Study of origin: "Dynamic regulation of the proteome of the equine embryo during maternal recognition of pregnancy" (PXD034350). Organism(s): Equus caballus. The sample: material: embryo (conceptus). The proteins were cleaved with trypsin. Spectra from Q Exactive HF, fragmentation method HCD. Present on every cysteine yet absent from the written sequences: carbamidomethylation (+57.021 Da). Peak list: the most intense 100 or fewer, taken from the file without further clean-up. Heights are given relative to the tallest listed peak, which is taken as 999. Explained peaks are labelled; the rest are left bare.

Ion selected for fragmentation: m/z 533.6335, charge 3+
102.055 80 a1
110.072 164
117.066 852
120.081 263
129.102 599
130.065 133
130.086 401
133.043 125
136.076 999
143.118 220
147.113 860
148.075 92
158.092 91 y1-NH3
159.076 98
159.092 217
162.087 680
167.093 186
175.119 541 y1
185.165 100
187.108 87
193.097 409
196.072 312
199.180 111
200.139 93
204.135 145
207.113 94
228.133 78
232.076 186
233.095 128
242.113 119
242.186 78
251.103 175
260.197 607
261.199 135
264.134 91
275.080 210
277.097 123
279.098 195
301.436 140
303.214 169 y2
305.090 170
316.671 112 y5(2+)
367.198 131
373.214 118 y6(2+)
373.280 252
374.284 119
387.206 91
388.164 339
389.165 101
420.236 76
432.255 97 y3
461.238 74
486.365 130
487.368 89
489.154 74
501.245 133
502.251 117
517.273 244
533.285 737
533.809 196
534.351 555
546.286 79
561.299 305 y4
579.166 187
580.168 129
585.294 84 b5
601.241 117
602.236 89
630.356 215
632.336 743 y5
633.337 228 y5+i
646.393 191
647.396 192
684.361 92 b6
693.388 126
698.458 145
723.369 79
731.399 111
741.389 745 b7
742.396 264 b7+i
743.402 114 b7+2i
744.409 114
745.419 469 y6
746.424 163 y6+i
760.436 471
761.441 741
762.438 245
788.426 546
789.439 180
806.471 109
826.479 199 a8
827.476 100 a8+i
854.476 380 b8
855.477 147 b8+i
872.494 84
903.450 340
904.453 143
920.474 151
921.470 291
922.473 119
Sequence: ELRDAVGILAEEKR
ID confidence: 99%
Modified residues: none; Precursor error: -0.1 ppm; Bonds covered: 9 of 13; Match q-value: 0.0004